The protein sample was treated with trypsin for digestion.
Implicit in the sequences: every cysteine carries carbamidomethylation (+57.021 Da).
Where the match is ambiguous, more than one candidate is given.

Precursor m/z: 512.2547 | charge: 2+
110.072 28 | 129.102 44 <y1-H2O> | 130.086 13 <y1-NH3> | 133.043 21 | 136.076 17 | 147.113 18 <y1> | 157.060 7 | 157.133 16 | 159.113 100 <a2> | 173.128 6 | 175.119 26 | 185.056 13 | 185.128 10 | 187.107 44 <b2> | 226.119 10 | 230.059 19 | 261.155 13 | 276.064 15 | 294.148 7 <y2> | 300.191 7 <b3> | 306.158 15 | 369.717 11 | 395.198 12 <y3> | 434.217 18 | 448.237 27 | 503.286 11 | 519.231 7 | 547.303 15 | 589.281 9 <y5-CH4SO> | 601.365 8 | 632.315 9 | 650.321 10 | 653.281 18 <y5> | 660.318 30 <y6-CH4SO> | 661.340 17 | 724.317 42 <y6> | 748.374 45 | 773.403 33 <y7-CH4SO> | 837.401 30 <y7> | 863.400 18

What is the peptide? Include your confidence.
SVIAEETM(+15.99)K [99%]

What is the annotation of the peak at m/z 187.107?
At m/z 187.107: b2, corresponding to the first 2 residues (SV), charge 1+.

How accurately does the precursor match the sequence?
-0.6 ppm, based on a calculated m/z of 512.2550.

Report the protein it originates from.
Solute carrier organic anion transporter family member 2A1 (Slco2a1, Q9EPT5), residues 289 to 297.